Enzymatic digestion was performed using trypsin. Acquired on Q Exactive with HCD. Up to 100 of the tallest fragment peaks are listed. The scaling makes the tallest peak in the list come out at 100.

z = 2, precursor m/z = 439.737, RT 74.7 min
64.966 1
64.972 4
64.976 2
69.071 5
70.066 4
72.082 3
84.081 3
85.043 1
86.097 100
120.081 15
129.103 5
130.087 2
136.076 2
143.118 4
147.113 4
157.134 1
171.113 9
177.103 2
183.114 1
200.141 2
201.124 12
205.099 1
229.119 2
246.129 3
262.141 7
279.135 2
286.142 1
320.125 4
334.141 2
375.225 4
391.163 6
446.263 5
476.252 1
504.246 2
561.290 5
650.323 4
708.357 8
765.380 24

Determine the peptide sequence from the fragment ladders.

The precursor, m/z 439.737 with charge state 2+, has neutral mass 877.459 Da.

y series (read from the C-terminus; start 19.018, water plus a proton):
y1 147.113: +128.095 = K
y2 262.141: +115.028 = D
y3 375.225: +113.084 = L/I
y4 446.263: +71.038 = A
y5 561.290: +115.027 = D
y6 708.357: +147.067 = F
y7 765.380: +57.023 = G
Remainder from the last y ion to MH+: 113.09 = L/I

Beginning at a proton (1.007), read the b ions from the N-terminus:
b2 171.113: +170.106 = maybe A + V, or G + L/I; order not shown
b ion 504.246: +333.133 = maybe F + W, or M(+15.99) + W; order not shown
Subtract the last b ion from the whole peptide (MH+, less water): 356.21 = a stretch of undetermined residues

Sequence matched: IGFDAIDK (theoretical mass 877.455 Da). Note that the steps do not separate L from I.

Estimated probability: 0.99
Explained peaks: 84.081 immonium K-NH3, 86.097 immonium L/I, 120.081 immonium F, 129.103 y1-H2O+, 130.087 y1-NH3+, 143.118 a2+, 147.113 y1+, 171.113 b2+, 177.103 int GF-CO, 201.124 int ID-CO, 205.099 int GF, 229.119 int ID, 262.141 y2+, 320.125 int GFD, 334.141 int FDA, 375.225 y3+, 391.163 int GFDA, 446.263 y4+, 476.252 a5+, 504.246 b5+, 561.290 y5+, 708.357 y6+, 765.380 y7+